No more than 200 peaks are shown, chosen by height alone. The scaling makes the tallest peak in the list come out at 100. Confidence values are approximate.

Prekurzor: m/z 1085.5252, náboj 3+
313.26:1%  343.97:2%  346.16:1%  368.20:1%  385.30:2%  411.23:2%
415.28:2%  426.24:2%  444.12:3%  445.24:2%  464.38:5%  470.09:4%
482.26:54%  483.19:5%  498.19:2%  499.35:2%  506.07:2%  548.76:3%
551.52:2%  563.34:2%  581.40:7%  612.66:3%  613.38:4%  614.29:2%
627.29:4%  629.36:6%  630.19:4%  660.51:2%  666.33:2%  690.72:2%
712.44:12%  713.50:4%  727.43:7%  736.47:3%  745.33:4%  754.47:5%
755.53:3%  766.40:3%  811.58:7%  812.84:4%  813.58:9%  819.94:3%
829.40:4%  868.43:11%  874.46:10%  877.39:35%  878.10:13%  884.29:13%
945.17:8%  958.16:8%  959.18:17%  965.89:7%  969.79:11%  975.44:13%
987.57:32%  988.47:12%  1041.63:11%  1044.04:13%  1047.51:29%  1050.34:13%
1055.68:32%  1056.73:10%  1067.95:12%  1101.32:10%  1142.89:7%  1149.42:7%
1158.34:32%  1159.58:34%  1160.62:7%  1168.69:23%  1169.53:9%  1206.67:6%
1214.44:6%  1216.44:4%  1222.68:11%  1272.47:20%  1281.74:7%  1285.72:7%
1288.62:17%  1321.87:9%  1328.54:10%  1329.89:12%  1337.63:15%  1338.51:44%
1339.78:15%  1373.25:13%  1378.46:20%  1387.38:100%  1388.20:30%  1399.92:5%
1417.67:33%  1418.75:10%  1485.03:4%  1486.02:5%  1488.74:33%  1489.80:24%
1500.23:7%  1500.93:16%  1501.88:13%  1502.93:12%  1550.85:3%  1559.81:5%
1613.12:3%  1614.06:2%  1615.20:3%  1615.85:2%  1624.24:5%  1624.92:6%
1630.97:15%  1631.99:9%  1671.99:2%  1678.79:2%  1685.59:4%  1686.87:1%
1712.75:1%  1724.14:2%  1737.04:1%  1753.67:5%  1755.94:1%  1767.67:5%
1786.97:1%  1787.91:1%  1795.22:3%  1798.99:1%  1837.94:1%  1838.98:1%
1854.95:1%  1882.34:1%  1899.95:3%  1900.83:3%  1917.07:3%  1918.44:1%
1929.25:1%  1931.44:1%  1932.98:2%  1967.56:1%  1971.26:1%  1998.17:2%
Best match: DTDR(+10.01)DNFLTAEEAK(+8.01)EYGLIDEVMVPETK(+8.01) (99%)
Molecular formula: C121[13C]18H218N26[15N]8O52S | Matched intensity: 63% | Bonds covered: 23 of 27 | Protein match: ATP-dependent Clp protease proteolytic subunit (clpP, A6QF76) | Residues: 168-195 | Protein's organism: Staphylococcus aureus
What each peak is: 385.30 (y3); 482.26 (y4); 581.40 (y5); 712.44 (y6); 811.58 (y7); 1055.68 (y9); 1168.69 (y10); 1281.74 (y11); 1501.88 (y13); 1630.97 (y14); 884.29 (y15++); 1321.87 (y23++); 1047.51 (y27+++); 498.19 (b4); 613.38 (b5); 727.43 (b6); 874.46 (b7); 1159.58 (b10); 1288.62 (b11); 1417.67 (b12); 1488.74 (b13); 1624.92 (b14); 877.39 (b15++); 1917.07 (b16); 959.18 (b16++); 1044.04 (b18++); 1158.34 (b20++); 1222.68 (b21++); 1272.47 (b22++); 1337.63 (b23++); 1387.38 (b24++); 1500.23 (b26++); 1550.85 (b27++); 464.38 (y4-H2O); 563.34 (y5-H2O); 868.43 (b15-H2O++); 1899.95 (b16-NH3); 1378.46 (b24-H2O++); 987.57 (b17++ or b8); 483.19 (y4 iso1); 614.29 (b5 iso1); 713.50 (y6 iso1); 1056.73 (y9 iso1); 1160.62 (b10 iso1); 1169.53 (y10 iso1); 1418.75 (b12 iso1); 1489.80 (b13 iso1); 1502.93 (y13 iso1); 1631.99 (y14 iso1); 1900.83 (b16-NH3 iso1)

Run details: The sample derives from Staphylococcus aureus subsp. aureus str. Newman. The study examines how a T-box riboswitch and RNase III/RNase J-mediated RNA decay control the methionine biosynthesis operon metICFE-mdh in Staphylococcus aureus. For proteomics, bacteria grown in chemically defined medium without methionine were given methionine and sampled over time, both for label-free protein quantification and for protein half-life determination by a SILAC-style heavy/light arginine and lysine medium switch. Recorded for this sample: strain: Newman; material: cells; medium: chemically defined medium without methionine; treatment: methionine addition after methionine deprivation; dose: 10 mM methionine. Proteins were cut into peptides with trypsin. Fragment masses are of low resolution, good to about 0.5 m/z.